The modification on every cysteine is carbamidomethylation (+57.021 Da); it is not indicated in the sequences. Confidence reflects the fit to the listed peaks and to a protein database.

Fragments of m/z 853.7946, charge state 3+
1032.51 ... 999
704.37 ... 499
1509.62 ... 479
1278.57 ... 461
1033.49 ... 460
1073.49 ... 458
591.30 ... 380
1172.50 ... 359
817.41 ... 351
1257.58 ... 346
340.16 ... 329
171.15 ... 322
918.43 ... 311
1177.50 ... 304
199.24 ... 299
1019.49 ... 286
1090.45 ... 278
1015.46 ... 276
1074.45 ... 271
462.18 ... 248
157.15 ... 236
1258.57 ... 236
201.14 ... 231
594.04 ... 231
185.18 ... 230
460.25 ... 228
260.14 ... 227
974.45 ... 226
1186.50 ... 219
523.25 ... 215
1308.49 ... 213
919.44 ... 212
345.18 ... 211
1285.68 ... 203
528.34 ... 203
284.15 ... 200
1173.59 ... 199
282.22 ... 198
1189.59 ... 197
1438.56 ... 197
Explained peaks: b2 = 201.14; y2 = 260.14; b3-H2O = 282.22; y8^2+ = 460.25; y4 = 462.18; b10-H2O^2+ = 528.34; y5 = 591.30; b11^2+ = 594.04; y6 = 704.37; y7 = 817.41; y8 = 918.43; y8 M+1 = 919.44; b9 = 974.45; y9-NH3 = 1015.46; y9 = 1032.51; y9 M+1 = 1033.49; b10 = 1073.49; b10 M+1 = 1074.45; b11 = 1186.50; y10 = 1189.59; b12 = 1257.58; b12 M+1 = 1258.57; y11-NH3 = 1285.68
Candidates, best first:
1) LSVTDDKNTVLALR(cit)NTLIESDLK (very likely, 90%)
Modifications: citrullination on R14 | Intensity explained: 60% | Cleavages seen: 13 of 22 | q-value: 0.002 | Protein match: Nebulin (NEB, P20929) | Protein positions: 7295-7317 | Protein's organism: Homo sapiens | Precursor neutral mass: 2558.362 Da

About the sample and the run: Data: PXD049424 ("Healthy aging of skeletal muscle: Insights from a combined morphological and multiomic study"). Organism: Homo sapiens. Sample details: material: skeletal muscle biopsy; clinical group: healthy (no neuromuscular disorder); extract: whole tissue protein lysate, tryptic digest. enzyme=trypsin. Mass spectrometer: Orbitrap Fusion Lumos. Fragmentation method: HCD. Fragment tolerance: 0.5 m/z.